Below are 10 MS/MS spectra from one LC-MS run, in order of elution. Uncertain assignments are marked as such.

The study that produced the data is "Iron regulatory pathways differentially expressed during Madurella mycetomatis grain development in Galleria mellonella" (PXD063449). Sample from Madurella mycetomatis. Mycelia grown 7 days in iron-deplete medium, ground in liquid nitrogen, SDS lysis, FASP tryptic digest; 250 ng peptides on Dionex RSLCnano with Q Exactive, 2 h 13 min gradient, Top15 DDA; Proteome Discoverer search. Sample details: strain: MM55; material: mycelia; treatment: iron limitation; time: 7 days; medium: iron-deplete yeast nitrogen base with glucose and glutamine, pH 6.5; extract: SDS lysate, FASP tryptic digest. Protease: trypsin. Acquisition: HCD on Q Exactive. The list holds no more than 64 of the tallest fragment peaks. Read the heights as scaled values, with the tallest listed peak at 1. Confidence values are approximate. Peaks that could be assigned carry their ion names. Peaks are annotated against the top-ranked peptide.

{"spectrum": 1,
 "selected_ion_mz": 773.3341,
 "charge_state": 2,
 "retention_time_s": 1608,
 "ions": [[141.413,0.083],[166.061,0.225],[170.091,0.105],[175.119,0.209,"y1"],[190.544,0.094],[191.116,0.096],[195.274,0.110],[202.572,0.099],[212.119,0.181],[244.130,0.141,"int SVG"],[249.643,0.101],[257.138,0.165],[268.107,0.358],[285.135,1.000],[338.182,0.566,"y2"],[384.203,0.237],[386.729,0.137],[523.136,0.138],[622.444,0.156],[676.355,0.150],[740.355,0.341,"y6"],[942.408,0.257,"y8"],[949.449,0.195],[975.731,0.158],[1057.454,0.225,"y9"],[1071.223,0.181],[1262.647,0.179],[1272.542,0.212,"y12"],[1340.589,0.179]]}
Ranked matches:
  SSVGSADSDSLSDYR, probability 0.90
Precursor error: -3.5 ppm; Backbone bonds with an ion: 6 of 14; Protein: Developmental regulator flbA (MMYC01_208962, A0A175VRL4); Residues whose order the peaks leave open: S1-V3, G4-A6, S8-D9, S10-D13

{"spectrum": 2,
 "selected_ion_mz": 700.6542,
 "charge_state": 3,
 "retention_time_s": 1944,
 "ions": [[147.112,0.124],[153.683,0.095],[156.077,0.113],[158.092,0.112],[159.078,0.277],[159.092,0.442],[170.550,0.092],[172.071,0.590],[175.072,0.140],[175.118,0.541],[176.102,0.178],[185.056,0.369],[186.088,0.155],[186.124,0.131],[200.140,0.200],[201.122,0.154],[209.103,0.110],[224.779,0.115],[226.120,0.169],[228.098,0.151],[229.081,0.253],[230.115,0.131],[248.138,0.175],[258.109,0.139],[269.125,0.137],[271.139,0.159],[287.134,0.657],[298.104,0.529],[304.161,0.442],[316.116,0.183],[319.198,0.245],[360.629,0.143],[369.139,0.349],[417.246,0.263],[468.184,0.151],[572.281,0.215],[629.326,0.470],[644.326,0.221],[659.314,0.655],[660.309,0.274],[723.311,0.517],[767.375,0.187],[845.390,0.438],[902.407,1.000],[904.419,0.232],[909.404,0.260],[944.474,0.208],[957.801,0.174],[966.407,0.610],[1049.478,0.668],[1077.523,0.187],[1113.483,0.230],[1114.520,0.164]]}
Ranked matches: unassigned

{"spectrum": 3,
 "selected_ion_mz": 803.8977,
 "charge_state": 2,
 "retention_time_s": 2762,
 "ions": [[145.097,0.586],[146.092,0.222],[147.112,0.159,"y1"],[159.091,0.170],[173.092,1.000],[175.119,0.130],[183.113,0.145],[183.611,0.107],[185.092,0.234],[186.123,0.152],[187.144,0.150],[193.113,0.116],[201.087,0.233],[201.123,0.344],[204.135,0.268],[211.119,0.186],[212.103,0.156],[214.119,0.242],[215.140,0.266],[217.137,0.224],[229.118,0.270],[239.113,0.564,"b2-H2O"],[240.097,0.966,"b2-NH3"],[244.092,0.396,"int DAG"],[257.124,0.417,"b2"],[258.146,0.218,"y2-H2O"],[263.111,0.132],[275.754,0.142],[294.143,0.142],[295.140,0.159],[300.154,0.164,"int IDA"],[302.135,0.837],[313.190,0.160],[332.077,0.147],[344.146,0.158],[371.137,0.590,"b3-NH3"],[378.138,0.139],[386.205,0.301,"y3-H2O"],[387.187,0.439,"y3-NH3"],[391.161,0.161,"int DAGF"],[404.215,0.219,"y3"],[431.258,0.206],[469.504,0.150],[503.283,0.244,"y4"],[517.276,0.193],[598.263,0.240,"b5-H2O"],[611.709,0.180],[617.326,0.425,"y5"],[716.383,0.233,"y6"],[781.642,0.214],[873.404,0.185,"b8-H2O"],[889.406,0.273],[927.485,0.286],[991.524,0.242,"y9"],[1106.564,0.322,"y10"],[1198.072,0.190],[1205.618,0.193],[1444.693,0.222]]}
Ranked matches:
  QQMIDAGFVNVQEK, probability 0.99
Precursor error: -0.8 ppm; Backbone bonds with an ion: 8 of 13; Protein: Phosphoethanolamine N-methyltransferase 1 (MMYC01_205283, A0A175W4D2); Residues whose order the peaks leave open: M3-I4, A6-F8, Q12-E13

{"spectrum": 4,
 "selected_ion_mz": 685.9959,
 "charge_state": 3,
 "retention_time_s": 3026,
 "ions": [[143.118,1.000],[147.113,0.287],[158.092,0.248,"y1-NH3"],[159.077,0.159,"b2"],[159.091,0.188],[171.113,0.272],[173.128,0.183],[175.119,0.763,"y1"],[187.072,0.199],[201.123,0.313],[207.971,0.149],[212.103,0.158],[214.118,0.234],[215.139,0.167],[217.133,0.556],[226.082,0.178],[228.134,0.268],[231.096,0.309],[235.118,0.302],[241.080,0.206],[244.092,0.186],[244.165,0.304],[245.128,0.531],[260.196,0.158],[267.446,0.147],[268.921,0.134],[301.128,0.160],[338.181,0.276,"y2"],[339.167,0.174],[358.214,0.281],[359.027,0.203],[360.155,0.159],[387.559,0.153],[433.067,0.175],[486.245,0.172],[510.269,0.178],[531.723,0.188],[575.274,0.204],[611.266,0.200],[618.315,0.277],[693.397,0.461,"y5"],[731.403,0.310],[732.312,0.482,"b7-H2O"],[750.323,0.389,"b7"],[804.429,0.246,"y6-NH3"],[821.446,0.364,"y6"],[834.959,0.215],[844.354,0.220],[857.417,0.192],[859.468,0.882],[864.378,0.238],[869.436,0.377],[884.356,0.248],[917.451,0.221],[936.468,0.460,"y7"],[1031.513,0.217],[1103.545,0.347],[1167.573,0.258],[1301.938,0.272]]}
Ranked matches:
  TGHYGSFLQEDQELIYR, probability 0.90
Precursor error: -1.9 ppm; Backbone bonds with an ion: 7 of 16; Protein: tRNA-dihydrouridine(16/17) synthase [NAD(P)(+)] (MMYC01_206152, A0A175VZP8); Residues whose order the peaks leave open: T1-G2, H3-F7, L8-E10, E13-I15

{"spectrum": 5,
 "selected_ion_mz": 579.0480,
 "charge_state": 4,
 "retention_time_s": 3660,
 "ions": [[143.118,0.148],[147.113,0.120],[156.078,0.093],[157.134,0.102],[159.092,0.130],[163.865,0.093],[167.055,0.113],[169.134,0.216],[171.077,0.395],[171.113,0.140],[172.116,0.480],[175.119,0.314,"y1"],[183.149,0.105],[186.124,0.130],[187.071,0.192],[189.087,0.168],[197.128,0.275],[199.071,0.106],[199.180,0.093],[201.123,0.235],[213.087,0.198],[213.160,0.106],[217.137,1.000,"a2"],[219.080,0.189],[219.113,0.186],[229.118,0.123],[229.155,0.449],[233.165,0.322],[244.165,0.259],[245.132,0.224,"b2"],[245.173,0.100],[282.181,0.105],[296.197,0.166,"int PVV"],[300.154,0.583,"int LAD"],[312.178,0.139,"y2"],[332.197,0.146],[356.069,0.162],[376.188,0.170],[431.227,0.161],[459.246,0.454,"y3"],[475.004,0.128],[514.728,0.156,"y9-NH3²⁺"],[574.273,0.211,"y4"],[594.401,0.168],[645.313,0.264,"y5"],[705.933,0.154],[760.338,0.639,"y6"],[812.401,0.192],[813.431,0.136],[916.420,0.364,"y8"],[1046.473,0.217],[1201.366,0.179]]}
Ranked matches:
  MILGKPVVLADMEGVDADFHR, probability 0.90
Precursor error: -1.2 ppm; Backbone bonds with an ion: 8 of 20; Protein: E3 ubiquitin-protein ligase (MMYC01_201481, A0A175VV08); Residues whose order the peaks leave open: M1-I2, L3-E13, G14-V15

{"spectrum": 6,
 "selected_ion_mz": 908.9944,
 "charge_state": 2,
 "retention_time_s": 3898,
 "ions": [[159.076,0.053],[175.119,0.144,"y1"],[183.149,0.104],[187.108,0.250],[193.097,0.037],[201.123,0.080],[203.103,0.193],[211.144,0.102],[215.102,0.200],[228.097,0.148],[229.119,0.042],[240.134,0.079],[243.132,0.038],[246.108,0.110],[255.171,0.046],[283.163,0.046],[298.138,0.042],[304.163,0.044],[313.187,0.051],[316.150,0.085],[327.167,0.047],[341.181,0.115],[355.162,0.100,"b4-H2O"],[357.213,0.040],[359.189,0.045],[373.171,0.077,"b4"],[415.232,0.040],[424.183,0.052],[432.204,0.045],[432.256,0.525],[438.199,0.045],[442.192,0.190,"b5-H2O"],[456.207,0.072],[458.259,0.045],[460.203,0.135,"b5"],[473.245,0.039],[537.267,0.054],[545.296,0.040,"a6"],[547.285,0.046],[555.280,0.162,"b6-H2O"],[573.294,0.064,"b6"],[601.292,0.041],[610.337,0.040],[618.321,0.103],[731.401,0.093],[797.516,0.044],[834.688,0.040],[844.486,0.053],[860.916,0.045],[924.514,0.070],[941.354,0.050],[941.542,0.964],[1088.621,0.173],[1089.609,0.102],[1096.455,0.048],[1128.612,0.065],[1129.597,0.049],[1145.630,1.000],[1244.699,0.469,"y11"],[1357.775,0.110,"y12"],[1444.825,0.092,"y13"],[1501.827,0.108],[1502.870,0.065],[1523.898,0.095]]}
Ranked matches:
  SPSTSLGKPEYIAPITR, probability 0.70
  something unlisted, probability 0.30

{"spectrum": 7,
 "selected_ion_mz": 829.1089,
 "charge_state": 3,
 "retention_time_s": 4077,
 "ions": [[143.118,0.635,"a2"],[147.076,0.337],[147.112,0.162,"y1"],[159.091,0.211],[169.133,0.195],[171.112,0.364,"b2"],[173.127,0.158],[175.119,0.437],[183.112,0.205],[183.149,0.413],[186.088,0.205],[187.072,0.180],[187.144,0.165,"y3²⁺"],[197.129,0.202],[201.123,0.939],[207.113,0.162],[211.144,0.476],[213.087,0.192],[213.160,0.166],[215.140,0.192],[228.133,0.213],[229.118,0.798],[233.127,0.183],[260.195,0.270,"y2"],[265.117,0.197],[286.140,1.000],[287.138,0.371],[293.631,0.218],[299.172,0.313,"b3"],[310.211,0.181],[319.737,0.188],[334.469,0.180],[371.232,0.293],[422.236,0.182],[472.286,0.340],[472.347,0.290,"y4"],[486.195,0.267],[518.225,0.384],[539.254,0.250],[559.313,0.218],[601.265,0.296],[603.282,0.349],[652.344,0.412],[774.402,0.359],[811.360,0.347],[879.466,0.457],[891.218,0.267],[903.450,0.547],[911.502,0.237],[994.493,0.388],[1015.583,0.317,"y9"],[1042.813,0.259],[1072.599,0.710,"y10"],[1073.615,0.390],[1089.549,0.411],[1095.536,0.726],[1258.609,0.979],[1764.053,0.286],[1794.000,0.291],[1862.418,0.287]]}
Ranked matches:
  GIQADESTGQVTIIGSNNDIVILK, probability 0.90
Precursor error: -0.9 ppm; Backbone bonds with an ion: 8 of 23; Protein: ER membrane protein complex subunit 1 (MMYC01_206508, A0A175VYV5); Residues whose order the peaks leave open: G1-I2, A4-I14, S16-I20

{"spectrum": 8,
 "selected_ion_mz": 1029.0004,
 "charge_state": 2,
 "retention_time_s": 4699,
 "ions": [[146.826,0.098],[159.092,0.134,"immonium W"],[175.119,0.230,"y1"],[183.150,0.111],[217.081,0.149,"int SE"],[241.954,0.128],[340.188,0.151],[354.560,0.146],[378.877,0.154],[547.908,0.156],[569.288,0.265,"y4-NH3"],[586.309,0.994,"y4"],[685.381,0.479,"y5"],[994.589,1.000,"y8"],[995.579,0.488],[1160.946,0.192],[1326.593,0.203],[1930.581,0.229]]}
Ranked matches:
  LC(+57.02)QDGSESWPLVVPWQR, probability 0.90
Precursor error: +1.3 ppm; Backbone bonds with an ion: 4 of 16; Protein: Nitrogen assimilation transcription factor nit-4 (MMYC01_205633, A0A175W7D7); Residues whose order the peaks leave open: L1-W9, P10-V12, P14-Q16

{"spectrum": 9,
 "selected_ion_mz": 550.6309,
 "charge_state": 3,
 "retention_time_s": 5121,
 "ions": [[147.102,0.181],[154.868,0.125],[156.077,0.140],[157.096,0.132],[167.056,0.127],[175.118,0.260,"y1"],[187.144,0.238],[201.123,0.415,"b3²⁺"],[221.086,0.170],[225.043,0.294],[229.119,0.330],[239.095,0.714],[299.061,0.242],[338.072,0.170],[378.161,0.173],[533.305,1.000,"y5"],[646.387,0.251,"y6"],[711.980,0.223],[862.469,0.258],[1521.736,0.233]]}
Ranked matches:
  MIRKSQEMLSITGR, probability 0.85
  something unlisted, probability 0.15
Precursor error: -2.7 ppm; Backbone bonds with an ion: 4 of 13; Protein: Uncharacterized protein (MMYC01_203906, A0A175WCR8); Residues whose order the peaks leave open: M1-R3, K4-M8, S10-G13

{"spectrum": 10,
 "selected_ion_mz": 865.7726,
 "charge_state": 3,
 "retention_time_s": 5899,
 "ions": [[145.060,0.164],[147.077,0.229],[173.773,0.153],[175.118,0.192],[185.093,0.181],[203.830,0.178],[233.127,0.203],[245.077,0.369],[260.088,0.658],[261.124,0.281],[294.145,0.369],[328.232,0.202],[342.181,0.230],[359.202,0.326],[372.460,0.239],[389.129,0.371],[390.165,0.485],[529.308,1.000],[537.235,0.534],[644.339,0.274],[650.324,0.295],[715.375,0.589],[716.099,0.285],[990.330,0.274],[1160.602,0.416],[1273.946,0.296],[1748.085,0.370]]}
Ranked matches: no reliable match